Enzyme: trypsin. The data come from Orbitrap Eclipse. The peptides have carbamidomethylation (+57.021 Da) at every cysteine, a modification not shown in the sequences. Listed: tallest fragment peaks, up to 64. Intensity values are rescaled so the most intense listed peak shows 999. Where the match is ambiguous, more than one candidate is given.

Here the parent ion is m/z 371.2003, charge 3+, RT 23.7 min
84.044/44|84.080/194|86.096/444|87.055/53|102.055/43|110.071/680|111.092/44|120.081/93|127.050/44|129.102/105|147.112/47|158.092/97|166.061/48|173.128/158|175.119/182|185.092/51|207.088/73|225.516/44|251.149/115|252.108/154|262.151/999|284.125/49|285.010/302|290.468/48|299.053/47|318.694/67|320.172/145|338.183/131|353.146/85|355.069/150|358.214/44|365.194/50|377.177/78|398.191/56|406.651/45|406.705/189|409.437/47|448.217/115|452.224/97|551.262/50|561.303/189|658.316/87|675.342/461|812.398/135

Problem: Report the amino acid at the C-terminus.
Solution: The residue is arginine (R).

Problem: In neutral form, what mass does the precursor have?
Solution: 1110.579 Da, where the mass equals 3 times (m/z − 1.00728).

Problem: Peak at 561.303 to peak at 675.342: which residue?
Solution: The two peaks differ by 114.039; this matches asparagine (N), residue mass 114.043.

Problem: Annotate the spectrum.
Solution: {"175.119": "y_1 +R", "262.151": "y_2 +S", "377.177": "y_3 +D", "448.217": "y_4 +A", "561.303": "y_5 +I", "675.342": "y_6 +N", "812.398": "y_7 +H", "406.705": "y_7++", "158.092": "y_1-NH3", "658.316": "y_6-NH3", "398.191": "y_7-NH3++", "365.194": "parent-H2O+++", "251.149": "int LH", "252.108": "int HN", "320.172": "int SLH-H2O", "338.183": "int SLH", "452.224": "int SLHN", "86.096": "Imm-L/I", "87.055": "Imm-N", "110.071": "Imm-H"}

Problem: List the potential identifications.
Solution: {"VSLHNIADSR": "near certain"}

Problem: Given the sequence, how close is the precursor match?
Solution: The theoretical m/z is 371.2000, which gives an error of +0.8 ppm.

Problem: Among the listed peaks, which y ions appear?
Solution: y1, y2, y3, y4, y5, y6 and y7.

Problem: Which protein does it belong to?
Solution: WD domain, G-beta repeat-containing protein (TGME49_240850, A0A125YLA2), residues 242 to 251.